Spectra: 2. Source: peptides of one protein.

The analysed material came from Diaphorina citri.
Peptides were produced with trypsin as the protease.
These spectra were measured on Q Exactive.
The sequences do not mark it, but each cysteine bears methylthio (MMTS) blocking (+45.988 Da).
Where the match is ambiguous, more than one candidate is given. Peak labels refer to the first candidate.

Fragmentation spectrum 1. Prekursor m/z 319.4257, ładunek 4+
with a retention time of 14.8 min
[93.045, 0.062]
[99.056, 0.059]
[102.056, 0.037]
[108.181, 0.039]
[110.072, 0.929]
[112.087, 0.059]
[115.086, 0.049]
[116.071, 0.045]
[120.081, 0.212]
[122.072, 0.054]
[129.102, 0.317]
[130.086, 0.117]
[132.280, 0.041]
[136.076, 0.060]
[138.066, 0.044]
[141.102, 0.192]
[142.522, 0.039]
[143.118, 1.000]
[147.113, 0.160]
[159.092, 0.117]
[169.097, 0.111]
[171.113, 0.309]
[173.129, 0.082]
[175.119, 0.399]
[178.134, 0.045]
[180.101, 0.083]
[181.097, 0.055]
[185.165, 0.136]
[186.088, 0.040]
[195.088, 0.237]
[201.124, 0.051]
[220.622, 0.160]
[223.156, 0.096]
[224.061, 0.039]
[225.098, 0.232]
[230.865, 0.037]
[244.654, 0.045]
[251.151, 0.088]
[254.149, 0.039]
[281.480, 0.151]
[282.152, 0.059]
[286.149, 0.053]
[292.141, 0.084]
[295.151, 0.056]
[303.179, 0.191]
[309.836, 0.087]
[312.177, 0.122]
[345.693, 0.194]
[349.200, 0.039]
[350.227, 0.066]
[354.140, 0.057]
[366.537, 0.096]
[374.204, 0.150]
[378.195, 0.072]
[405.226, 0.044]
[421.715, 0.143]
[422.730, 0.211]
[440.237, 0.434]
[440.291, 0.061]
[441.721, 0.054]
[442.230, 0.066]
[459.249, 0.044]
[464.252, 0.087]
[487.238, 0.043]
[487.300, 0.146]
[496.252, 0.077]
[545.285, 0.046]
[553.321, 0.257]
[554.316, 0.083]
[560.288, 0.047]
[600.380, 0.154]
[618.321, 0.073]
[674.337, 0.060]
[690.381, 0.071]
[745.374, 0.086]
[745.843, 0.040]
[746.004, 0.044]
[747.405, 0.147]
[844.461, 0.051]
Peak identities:
* 175.119 = y_1 +R
* 303.179 = y_2 +Q
* 440.237 = y_3 +H
* 220.622 = y_3^2
* 553.321 = y_4 +I
* 690.381 = y_5 +H
* 345.693 = y_5^2
* 747.405 = y_6 +G
* 374.204 = y_6^2
* 844.461 = y_7 +P
* 422.730 = y_7^2
* 496.252 = y_8^2 +M[Oxidation]
* 171.113 = b_2 +IG
* 286.149 = y_2-NH3
* 464.252 = y_8-CH4SO^2
* 143.118 = a_2
* 195.088 = internal-GH
* 223.156 = internal-HI-CO
* 251.151 = internal-HI
* 292.141 = internal-PGH
* 405.226 = internal-PGHI
* 110.072 = H immonium
* 112.087 = R-NH3 immonium
Peptide: IGIM[Oxidation]PGHIHQR
How sure: 99%

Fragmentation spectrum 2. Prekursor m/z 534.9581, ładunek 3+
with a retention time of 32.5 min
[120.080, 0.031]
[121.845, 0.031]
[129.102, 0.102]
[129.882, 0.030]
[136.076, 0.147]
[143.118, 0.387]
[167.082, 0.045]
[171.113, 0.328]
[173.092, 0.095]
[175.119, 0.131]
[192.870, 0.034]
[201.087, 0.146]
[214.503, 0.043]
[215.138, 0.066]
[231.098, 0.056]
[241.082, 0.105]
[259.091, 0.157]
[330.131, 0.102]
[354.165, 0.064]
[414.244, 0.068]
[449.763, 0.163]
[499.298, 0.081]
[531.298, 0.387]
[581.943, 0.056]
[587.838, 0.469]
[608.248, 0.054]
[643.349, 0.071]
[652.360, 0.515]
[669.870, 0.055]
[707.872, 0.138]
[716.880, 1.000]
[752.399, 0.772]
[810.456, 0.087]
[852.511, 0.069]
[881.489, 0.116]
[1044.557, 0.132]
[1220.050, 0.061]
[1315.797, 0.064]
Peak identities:
* 175.119 = y_1 +R
* 499.298 = y_4 +PNL
* 414.244 = y_7^2 +ATR
* 449.763 = y_8^2 +A
* 531.298 = y_9^2 +Y
* 587.838 = y_10^2 +I
* 652.360 = y_11^2 +E
* 716.880 = y_12^2 +E
* 752.399 = y_13^2 +A
* 171.113 = b_2 +VA
* 810.456 = y_7-NH3
* 881.489 = y_8-NH3
* 1044.557 = y_9-NH3
* 643.349 = y_11-H2O^2
* 707.872 = y_12-H2O^2
* 143.118 = a_2
* 173.092 = internal-AT
* 201.087 = internal-AE
* 231.098 = internal-EE-CO
* 241.082 = internal-EE-H2O
* 259.091 = internal-EE
* 330.131 = internal-AEE
* 136.076 = Y immonium
Peptide: VAEEIYAATRPNLR
How sure: 99%

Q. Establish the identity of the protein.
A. Succinate--CoA ligase [ADP/GDP-forming] subunit alpha, mitochondrial (LOC103506896, A0A1S3CX11).

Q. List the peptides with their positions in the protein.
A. VAEEIYAATRPNLR (27-40), IGIMPGHIHQR (172-182).

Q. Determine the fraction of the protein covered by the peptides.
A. The coverage comes to 25 of 335 residues, or 7%.